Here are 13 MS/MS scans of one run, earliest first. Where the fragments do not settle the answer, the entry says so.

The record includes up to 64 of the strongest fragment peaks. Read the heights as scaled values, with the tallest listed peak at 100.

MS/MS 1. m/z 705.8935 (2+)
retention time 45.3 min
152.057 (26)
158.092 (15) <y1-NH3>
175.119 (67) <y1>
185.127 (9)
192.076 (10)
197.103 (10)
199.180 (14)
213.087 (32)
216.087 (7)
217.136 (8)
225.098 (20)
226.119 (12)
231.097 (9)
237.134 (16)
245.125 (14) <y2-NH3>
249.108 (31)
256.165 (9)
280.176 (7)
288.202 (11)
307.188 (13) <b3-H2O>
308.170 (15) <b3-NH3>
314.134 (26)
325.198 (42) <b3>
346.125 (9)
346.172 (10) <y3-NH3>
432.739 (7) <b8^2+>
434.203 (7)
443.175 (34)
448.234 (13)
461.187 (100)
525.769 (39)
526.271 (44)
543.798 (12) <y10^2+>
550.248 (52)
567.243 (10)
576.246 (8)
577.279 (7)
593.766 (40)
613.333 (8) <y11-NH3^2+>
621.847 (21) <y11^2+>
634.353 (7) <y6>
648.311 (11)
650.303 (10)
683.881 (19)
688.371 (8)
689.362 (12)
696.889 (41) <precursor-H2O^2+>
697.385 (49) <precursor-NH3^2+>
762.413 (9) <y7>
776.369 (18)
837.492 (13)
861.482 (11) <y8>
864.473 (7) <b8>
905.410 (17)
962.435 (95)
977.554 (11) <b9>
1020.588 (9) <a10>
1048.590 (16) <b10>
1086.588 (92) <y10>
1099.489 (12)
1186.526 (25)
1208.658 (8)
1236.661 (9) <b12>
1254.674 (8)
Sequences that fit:
#1 APRPQVQSLATSR 99%
Mods: none | Monoisotopic mass: 1409.7739 Da | Error: -1.0 ppm
Likely also present: LLSHGEQAEAAMR [z=2] - y4 (448.234), y5 (577.279), y6 (648.311), y7 (776.369), y8 (905.410), y9 (962.435), y10 (1099.489), y11 (1186.526)

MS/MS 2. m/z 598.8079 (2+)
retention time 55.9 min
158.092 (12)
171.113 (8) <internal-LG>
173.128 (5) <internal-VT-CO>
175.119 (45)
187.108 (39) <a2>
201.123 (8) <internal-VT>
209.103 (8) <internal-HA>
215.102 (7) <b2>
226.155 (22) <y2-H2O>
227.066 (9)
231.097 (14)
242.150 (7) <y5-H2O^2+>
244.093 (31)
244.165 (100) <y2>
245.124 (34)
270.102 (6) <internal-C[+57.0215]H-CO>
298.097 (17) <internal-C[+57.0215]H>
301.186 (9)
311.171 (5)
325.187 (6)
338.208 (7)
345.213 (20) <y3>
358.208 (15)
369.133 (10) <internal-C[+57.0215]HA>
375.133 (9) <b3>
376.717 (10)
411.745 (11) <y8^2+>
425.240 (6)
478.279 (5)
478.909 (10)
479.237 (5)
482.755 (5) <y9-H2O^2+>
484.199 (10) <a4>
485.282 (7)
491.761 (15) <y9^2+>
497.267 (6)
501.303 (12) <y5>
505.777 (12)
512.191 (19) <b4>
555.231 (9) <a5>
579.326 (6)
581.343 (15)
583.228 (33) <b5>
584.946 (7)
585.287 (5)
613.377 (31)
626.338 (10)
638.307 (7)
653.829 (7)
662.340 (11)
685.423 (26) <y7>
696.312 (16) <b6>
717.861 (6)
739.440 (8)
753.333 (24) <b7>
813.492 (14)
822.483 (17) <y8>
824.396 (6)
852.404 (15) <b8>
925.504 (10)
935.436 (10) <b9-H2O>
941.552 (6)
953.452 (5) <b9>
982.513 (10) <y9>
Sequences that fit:
#1 DVC[+57.0215]HALGVTPK 99%
Mods: carbamidomethylation on C3 | Monoisotopic mass: 1195.6019 Da | Error: -0.6 ppm

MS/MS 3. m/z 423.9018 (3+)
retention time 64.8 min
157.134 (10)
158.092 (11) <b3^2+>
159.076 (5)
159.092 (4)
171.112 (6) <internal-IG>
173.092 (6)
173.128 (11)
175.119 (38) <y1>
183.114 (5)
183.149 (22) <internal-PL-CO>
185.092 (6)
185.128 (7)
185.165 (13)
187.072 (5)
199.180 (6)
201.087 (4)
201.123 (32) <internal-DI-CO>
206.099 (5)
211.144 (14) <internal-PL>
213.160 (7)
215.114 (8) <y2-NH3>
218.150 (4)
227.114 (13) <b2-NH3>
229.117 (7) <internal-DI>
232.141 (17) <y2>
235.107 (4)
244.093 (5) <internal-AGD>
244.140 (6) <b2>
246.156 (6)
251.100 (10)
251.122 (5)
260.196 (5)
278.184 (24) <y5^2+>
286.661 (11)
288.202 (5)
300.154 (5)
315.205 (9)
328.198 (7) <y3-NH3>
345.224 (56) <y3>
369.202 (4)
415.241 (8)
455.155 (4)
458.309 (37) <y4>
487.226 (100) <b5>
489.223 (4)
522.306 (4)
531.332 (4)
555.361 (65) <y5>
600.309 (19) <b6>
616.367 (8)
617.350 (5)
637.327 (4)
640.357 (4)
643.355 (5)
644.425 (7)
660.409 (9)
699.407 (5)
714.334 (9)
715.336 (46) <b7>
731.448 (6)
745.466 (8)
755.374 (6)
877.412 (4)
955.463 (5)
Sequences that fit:
#1 SRAGDIDPLIGR 99%
Mods: none | Monoisotopic mass: 1268.6837 Da | Error: -0.1 ppm

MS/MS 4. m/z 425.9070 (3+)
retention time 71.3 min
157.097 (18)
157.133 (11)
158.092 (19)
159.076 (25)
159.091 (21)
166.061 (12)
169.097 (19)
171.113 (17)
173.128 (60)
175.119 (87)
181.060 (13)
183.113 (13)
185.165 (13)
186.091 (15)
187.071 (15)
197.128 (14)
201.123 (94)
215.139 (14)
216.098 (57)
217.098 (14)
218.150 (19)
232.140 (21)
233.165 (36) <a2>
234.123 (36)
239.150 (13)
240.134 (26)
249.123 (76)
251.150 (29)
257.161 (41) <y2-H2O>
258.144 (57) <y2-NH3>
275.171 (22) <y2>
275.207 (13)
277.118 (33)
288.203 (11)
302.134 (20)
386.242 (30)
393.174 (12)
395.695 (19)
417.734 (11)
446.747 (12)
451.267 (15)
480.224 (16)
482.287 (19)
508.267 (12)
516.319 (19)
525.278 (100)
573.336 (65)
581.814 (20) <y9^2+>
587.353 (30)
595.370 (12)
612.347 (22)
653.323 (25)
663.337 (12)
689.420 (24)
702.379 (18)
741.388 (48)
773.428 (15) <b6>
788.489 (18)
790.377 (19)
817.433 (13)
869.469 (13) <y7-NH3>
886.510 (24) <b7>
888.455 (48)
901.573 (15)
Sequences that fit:
#1 IFELNRIDQK 90%
Mods: none | Monoisotopic mass: 1274.6983 Da | Error: +0.7 ppm

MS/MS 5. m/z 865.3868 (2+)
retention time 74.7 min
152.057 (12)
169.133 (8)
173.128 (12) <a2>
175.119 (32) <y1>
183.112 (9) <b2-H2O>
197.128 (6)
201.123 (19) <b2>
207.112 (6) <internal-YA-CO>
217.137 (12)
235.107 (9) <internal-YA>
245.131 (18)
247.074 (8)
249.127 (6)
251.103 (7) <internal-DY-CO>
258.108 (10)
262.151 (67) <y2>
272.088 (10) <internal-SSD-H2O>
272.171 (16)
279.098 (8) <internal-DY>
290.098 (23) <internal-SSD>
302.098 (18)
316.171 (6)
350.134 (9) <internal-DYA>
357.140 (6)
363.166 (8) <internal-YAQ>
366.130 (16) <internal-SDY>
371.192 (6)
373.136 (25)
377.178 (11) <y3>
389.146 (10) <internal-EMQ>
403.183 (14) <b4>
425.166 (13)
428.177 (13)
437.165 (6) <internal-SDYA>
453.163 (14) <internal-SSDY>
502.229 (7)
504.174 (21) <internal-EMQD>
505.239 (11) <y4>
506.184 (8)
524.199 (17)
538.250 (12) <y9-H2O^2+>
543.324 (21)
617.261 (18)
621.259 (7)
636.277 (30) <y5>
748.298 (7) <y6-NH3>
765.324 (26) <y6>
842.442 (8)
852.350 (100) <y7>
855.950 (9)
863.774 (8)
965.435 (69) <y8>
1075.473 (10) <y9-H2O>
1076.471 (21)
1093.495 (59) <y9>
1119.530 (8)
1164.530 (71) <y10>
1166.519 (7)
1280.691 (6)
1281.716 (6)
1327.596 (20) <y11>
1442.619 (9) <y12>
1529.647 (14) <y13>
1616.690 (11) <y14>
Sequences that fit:
#1 ISSDYAQLSEMQDSR 99%
Mods: none | Monoisotopic mass: 1728.7625 Da | Error: -2.0 ppm

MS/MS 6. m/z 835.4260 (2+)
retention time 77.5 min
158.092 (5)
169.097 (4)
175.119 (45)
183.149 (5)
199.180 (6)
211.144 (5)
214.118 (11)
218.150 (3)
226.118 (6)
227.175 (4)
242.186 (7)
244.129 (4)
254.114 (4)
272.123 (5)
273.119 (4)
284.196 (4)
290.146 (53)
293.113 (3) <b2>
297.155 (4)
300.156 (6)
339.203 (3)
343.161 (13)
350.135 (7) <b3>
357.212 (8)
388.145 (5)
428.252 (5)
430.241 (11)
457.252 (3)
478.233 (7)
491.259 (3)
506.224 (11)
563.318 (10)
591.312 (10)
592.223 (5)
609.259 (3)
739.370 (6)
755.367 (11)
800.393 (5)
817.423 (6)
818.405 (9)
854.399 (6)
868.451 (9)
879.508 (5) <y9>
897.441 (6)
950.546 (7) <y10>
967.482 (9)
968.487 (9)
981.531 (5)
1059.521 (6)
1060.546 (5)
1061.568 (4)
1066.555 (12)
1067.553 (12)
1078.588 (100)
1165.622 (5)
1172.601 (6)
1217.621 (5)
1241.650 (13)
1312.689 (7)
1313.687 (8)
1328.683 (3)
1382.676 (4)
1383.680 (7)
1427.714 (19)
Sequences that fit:
#1 YEGQEIAGALHVTGPK 60%
Likely also present: LKDAYPILYTSATGR [z=2] - y1 (175.119), b2 (242.186), b3 (357.212), b4 (428.252), y5 (491.259), b5 (591.312), y7 (755.367), y8 (868.451), y9 (981.531), y10 (1078.588), y11 (1241.650), y12 (1312.689), y13 (1427.714)

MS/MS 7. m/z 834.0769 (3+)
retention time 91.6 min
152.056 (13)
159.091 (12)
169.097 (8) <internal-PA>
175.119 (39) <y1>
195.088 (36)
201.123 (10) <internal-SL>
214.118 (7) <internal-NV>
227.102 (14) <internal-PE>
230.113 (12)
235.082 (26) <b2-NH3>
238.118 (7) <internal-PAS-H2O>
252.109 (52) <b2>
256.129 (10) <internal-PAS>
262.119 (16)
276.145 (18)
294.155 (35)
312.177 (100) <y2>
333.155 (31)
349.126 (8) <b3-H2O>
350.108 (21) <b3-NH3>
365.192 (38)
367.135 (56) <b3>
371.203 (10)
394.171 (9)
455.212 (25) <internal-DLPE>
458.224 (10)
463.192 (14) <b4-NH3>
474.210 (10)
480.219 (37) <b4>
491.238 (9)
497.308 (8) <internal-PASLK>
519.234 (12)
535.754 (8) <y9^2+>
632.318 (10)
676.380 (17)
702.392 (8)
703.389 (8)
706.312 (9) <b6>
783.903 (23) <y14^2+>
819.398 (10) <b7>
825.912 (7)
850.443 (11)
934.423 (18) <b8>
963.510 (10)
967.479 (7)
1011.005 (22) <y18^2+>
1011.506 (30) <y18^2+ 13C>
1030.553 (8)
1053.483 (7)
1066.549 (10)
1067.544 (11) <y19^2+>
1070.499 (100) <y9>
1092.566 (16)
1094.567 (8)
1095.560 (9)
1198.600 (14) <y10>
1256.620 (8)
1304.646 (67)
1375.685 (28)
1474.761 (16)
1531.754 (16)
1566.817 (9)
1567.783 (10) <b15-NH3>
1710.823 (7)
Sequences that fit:
#1 NHDLPEIDPASLKPGENVFDHR 90%
Mods: none | Monoisotopic mass: 2499.2142 Da | Error: -2.1 ppm

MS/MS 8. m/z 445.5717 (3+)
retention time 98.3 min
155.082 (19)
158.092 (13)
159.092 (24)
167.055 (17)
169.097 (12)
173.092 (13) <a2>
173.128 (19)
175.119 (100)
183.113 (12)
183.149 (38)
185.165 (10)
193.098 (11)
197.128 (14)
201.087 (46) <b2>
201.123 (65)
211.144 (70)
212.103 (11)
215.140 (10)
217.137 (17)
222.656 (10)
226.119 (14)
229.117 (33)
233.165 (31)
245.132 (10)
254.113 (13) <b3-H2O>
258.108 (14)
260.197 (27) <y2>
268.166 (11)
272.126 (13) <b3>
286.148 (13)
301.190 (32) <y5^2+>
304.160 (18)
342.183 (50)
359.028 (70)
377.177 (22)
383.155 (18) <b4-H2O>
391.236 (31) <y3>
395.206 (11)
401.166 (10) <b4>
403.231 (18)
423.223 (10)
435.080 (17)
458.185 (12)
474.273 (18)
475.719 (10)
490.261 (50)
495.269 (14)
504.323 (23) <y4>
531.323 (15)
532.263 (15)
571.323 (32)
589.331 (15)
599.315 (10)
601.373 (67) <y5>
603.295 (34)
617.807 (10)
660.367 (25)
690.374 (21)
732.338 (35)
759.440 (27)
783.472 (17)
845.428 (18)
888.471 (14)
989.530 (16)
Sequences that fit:
#1 EAAEIGYPLMLK 99%
Mods: none | Monoisotopic mass: 1333.6952 Da | Error: -1.4 ppm
Likely also present: FLDLLEAHYGR [z=3] - y1 (175.119), y3 (395.206), y4 (532.263), y5 (603.295), y6 (732.338), y7 (845.428)

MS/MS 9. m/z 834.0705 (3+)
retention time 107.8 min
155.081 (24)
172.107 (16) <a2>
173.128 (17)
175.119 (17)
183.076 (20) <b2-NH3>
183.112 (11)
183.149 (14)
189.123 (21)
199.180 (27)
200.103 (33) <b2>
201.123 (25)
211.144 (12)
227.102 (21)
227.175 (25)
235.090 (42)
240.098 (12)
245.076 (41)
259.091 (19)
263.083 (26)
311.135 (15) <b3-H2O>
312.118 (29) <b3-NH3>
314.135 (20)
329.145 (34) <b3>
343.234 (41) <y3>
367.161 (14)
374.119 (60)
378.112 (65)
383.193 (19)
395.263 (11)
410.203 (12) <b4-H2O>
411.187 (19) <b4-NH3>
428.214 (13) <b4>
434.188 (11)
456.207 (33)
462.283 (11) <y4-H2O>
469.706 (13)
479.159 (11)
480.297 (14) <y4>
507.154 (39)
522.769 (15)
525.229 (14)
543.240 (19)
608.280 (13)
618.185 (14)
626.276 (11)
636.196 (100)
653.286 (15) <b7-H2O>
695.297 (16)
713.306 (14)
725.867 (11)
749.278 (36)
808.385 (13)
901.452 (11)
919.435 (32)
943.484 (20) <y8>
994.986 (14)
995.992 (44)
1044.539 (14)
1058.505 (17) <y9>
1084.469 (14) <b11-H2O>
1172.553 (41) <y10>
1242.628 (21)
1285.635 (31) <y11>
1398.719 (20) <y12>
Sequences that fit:
#1 QAEVAGDMTAQLLNDGQFMHPVK 90%
Mods: none | Monoisotopic mass: 2499.1886 Da | Error: +0.4 ppm

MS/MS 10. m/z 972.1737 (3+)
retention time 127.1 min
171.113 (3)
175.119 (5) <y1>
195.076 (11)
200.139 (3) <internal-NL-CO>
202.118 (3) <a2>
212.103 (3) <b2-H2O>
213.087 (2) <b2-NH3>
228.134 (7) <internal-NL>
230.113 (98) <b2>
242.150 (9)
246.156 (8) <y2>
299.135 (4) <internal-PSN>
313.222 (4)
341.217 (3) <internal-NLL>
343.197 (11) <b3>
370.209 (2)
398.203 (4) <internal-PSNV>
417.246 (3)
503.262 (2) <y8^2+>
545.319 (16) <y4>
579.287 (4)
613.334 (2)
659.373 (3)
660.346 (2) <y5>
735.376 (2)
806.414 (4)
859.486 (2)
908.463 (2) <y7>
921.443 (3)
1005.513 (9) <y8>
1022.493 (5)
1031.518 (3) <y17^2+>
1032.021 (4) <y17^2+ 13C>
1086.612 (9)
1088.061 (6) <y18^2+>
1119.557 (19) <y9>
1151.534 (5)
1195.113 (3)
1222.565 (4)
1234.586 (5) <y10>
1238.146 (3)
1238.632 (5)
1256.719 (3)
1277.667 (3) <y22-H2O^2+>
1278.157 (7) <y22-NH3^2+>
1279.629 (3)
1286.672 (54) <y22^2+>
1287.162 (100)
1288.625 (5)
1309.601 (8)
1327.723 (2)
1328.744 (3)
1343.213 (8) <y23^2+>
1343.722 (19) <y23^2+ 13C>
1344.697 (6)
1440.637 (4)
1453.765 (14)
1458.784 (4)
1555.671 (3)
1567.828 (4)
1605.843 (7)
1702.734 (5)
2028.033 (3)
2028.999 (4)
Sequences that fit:
#1 TQIPSNVLTTRENLLDNPTFDLWAR 99%
Mods: none | Monoisotopic mass: 2913.4985 Da | Error: +0.3 ppm
Likely also present: LQFDMSAETDAGVAFDAR [z=2] - b2 (242.150), y5 (579.287), y7 (735.376), y8 (806.414), y9 (921.443), y10 (1022.493), y11 (1151.534), y12 (1222.565), y13 (1309.601), y14 (1440.637), y15 (1555.671), y16 (1702.734)

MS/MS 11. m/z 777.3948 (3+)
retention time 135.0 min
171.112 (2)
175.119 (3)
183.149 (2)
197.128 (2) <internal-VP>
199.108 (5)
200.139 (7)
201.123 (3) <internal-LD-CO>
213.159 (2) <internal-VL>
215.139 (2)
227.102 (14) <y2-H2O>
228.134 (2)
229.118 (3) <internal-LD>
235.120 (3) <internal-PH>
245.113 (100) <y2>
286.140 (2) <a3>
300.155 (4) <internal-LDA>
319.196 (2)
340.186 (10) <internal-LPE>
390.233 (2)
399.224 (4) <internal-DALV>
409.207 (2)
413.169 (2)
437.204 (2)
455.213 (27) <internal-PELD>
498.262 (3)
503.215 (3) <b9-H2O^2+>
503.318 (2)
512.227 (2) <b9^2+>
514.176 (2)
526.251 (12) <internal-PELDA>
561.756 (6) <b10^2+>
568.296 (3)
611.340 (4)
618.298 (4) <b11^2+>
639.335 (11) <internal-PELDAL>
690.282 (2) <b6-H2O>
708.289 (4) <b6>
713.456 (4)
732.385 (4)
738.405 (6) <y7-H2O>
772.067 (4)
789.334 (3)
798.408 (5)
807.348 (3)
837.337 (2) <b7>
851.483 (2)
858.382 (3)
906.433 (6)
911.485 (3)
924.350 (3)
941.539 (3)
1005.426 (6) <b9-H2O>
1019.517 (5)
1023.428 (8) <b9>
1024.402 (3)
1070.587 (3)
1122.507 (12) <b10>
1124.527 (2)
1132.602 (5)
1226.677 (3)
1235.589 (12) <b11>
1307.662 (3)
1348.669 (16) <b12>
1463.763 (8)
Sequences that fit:
#1 TDPHEQESVVLLPELDALVPE 90%
Mods: none | Monoisotopic mass: 2329.1689 Da | Error: -2.7 ppm

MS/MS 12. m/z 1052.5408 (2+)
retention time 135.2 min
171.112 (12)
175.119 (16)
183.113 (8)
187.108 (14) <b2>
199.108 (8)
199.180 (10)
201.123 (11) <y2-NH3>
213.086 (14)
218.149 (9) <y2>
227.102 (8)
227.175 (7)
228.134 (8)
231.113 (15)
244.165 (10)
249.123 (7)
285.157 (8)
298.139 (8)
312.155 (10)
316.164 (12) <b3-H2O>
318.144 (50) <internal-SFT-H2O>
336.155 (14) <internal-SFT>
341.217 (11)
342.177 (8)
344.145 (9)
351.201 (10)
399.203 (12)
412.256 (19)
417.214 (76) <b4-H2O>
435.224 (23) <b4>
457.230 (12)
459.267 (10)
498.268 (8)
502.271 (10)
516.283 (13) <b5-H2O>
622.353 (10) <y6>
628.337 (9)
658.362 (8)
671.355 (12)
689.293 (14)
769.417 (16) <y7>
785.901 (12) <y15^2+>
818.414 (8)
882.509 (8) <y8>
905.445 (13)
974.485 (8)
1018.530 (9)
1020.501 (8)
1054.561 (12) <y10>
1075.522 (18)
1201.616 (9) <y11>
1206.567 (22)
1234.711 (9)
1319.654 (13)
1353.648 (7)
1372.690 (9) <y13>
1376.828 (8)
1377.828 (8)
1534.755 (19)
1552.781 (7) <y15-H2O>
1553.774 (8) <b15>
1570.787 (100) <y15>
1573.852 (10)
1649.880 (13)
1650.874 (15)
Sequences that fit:
#1 VSFTVPTGNFGDIFAGYIAK 99%
Mods: none | Monoisotopic mass: 2103.0677 Da | Error: -0.3 ppm
Likely also present: ILDDISQLMTNAMGVAQGAR [z=2] - y1 (175.119), b2 (227.175), b4 (457.230), y5 (502.271), y7 (658.362), y10 (974.485), y12 (1206.567), y13 (1319.654), y15 (1534.755)

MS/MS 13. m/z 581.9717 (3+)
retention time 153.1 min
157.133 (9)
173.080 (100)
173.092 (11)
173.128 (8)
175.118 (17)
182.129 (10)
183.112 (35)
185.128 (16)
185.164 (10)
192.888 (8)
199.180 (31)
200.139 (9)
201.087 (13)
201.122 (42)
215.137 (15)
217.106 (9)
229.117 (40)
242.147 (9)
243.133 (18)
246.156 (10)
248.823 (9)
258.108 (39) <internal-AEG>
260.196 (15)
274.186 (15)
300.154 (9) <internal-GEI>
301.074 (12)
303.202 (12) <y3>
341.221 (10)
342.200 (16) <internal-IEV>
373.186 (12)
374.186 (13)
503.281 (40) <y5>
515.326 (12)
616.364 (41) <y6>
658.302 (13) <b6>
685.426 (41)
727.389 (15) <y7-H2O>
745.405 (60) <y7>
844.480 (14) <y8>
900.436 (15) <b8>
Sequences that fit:
#1 VKEDGEIEVEIAEGVK 45%
#2 VKEDGELEVEIAEGVK 45%
I/L variants: identical fragment masses.

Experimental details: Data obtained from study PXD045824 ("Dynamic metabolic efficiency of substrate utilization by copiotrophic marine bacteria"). The study covers Alteromonas macleodii and Ruegeria pomeroyi DSS-3. Recorded for this sample: strain: DSS-3; material: cells; medium: glucose + acetate. Digestion protease: trypsin. The instrument in this experiment was Orbitrap Fusion.